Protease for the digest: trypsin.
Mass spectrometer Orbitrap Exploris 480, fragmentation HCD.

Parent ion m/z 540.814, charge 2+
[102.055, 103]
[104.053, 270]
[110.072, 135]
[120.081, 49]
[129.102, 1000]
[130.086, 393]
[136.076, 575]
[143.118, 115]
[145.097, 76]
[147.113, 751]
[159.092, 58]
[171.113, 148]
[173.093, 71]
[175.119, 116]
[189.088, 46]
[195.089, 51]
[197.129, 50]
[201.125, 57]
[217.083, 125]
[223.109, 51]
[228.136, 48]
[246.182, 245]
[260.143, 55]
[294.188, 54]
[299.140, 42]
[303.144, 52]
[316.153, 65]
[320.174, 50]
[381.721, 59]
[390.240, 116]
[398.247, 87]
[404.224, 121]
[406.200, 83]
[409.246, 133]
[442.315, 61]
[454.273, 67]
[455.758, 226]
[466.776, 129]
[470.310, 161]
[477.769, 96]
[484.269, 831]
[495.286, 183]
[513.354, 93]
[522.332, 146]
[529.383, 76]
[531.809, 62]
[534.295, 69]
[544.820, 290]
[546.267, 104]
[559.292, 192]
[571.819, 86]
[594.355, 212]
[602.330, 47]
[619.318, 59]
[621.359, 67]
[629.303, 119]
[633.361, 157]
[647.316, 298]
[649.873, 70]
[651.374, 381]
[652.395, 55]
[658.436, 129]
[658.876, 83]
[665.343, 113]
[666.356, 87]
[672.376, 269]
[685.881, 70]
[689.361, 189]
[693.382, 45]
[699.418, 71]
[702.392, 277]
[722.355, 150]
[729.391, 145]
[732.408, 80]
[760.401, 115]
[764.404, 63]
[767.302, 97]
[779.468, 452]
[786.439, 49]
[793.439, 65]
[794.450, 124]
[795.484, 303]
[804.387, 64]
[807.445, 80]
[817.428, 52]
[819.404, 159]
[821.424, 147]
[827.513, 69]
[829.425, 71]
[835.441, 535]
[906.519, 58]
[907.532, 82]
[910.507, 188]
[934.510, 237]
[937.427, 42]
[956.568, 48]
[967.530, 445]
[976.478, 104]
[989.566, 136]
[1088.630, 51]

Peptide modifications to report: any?
No, there is none to report.

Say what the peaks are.
mz,ion
147.113,y_1 +K
246.182,y_2 +V
409.246,y_3 +Y
522.332,y_4 +L
651.374,y_5 +E
779.468,y_6 +K
390.240,y_6^2
910.507,y_7 +M
455.758,y_7^2
967.530,y_8 +G
484.269,y_8^2
171.113,b_2 +LG
559.292,b_5 +MKE
672.376,b_6 +L
835.441,b_7 +Y
934.510,b_8 +V
129.102,y_1-H2O
130.086,y_1-NH3
633.361,y_5-H2O
381.721,y_6-NH3^2
817.428,b_7-H2O
143.118,a_2
807.445,a_7
906.519,a_8
531.809,parent-H2O^2
260.143,int(MK)
406.200,int(ELY)
534.295,int(KELY)
102.055,imm E
104.053,imm M
136.076,imm Y

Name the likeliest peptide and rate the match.
LGMKELYVK (0.99)
Probable second peptide in the scan: YRPETLSEVVGHHEIIKR (4+, m/z 541.55): y_1 175.119, b_2 320.174, y_4 529.383, b_4 546.267, b_5 647.316, b_6 760.401, y_6 795.484, b_8 976.478, y_8 989.566, y_9 1088.630